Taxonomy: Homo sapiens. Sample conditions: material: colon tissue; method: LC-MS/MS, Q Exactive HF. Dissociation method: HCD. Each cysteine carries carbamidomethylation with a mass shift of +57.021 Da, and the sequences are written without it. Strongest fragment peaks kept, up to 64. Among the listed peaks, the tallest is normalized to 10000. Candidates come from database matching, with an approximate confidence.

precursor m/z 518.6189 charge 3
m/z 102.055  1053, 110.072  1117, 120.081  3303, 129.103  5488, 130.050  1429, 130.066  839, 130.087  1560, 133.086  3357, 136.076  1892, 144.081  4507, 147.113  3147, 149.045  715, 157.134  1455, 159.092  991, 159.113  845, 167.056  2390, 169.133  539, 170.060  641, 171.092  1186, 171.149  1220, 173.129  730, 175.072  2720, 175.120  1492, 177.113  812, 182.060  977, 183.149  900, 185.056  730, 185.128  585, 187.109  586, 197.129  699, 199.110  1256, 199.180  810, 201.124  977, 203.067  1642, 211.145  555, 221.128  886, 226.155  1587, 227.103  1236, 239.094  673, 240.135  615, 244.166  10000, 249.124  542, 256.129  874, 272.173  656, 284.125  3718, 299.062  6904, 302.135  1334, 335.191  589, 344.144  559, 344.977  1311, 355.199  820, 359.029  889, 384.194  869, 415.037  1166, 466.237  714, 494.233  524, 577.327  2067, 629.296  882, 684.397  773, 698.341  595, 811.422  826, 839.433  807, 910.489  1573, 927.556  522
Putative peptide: DSVVPEKLDDLVPK
Match probability: 0.90
PTMs: none | Precursor mass error: +0.0 ppm | Share of listed intensity explained: 38% | Source protein: Alpha-1,3/1,6-mannosyltransferase ALG2 (ALG2, Q9H553) | Residues: 209-222 | Observed mass: 1552.835 Da
Peak labels:
102.06 immonium E
129.10 y1-H2O
130.09 y1-NH3
147.11 y1
175.07 a2
185.06 b2-H2O
203.07 b2
226.16 y2-H2O
244.17 y2
284.13 b3-H2O
302.14 b3
344.14 LDD internal
355.20 PEK internal
577.33 y10++
698.34 PEKLDD internal
927.56 y8